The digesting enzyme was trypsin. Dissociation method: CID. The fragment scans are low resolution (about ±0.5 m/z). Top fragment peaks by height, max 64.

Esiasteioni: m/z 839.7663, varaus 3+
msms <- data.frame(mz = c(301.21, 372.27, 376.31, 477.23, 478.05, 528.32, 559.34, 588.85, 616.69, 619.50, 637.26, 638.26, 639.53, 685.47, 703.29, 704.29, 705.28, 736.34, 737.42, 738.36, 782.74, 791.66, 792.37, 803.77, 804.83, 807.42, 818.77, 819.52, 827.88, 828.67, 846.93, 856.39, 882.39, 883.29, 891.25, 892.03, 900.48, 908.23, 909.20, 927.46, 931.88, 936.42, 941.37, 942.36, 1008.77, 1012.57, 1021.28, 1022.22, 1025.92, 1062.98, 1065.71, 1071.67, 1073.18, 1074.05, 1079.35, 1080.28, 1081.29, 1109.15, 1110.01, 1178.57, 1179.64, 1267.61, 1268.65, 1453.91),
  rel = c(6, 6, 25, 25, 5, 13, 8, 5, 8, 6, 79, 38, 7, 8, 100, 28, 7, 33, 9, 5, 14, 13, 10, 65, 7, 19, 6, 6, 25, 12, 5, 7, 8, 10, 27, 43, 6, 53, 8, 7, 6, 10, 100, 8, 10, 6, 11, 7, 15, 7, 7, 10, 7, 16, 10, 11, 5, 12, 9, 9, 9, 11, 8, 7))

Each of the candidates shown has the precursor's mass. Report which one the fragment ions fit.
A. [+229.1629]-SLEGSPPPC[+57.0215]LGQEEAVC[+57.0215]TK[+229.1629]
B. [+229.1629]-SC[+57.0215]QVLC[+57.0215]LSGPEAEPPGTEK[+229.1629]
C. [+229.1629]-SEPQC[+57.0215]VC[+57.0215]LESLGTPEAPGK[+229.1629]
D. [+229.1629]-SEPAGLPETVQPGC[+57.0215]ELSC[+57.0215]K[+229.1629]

The answer is A, [+229.1629]-SLEGSPPPC[+57.0215]LGQEEAVC[+57.0215]TK[+229.1629]. Number of matched b and y ions: 12 for A, 4 for B, 3 for C and 6 for D.

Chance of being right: 0.99
Peaks accounted for: 376.31 -> y1+, 477.23 -> y2+, 478.05 -> y2+ M+1, 559.34 -> b3+, 616.69 -> y9-H2O++, 637.26 -> y3+, 638.26 -> y3+ M+1, 703.29 -> b5+, 704.29 -> b5+ M+1, 736.34 -> y4+, 737.42 -> y4+ M+1, 791.66 -> b13++, 807.42 -> y5+, 846.93 -> b14-H2O++, 856.39 -> b14++, 882.39 -> b15-H2O++, 891.25 -> b15++, 908.23 -> y14++, 931.88 -> b16-H2O++, 936.42 -> y6+, 941.37 -> b16++, 1021.28 -> b17++, 1071.67 -> b18++, 1267.61 -> b10+, 1268.65 -> b10+ M+1